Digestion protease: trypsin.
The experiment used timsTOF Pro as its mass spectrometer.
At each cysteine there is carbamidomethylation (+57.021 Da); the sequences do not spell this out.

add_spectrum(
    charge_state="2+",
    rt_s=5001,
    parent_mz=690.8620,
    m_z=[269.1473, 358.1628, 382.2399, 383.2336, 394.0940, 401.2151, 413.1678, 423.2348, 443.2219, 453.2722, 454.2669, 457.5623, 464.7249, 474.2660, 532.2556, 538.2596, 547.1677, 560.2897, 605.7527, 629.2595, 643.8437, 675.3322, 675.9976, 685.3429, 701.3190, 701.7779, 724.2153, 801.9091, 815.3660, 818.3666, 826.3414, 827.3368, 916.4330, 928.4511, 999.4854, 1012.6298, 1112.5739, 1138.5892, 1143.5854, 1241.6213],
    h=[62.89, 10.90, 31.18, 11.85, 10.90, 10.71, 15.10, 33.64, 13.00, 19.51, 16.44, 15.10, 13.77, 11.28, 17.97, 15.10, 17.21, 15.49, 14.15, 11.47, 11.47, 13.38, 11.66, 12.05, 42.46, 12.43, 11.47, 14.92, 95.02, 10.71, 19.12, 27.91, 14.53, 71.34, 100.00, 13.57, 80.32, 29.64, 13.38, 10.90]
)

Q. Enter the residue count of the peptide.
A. Peptide length = 12 residues.

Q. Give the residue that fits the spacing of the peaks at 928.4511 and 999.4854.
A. It works out to 71.0343, which fits alanine (A) (residue mass 71.0371).

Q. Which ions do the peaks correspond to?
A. b9+ 999.4854, b7+ 815.3660, b10+ 1112.5739, b8+ 928.4511, y10+ 1138.5892, b3+ 358.1628

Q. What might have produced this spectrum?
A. LEDCSPLLALLH
P(correct): 0.98

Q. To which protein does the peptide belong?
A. Cis-aconitate decarboxylase (LOC106581286, A0ABM3DM49, Salmo salar), residues 491 to 502.

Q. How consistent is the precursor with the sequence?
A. With a calculated m/z of 690.8632, the error comes to -1.8 ppm.

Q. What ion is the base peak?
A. m/z 999.4854 is identified as b9+, representing the first 9 residues (LEDCSPLLA), charge 1+.

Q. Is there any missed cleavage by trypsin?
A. No missed cleavages.